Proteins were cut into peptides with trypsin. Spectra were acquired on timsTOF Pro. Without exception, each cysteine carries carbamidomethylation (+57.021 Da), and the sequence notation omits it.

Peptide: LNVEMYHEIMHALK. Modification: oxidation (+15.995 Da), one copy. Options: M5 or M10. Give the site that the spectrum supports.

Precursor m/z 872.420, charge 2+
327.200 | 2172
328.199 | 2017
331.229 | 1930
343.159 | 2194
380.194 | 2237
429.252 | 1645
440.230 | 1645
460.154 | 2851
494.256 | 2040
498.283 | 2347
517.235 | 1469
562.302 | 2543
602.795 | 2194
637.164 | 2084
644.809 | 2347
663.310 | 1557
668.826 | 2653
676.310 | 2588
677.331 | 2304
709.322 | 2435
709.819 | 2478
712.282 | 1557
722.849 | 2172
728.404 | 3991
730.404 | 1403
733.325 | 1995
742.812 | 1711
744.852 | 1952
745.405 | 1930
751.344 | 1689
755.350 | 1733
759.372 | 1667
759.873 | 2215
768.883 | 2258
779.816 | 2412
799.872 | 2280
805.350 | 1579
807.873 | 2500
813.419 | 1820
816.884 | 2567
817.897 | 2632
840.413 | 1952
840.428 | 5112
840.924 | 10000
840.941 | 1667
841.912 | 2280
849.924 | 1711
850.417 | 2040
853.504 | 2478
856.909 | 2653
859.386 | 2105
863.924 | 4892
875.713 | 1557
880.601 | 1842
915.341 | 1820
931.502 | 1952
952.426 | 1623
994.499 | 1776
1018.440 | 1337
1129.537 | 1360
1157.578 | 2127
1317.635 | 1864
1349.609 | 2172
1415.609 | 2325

The evidence from y(6) at 728.404, y(8) at 994.499 and y(9) at 1157.578 fits M10 and not M5. LNVEMYHEIM(ox)HALK, with M10 as the site.

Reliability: strong
Peak assignments:
- y(3) +ALK, 331.229
- y(6) +IM(ox)H, 728.404
- y(8) +HE, 994.499
- y(9) +Y, 1157.578
- y(10)^2 +M, 644.809
- y(11)^2 +E, 709.322
- b(3) +LNV, 327.200
- b(9), 1129.537
- y(7)-NH3, 840.428
- y(11)-CH4SO^2, 677.331
- b(6)-NH3, 733.325
- b(11)-CH4SO, 1349.609
- p-NH3^2, 863.924
- int(NVE), 343.159
- y(11)^2 isotope, 709.819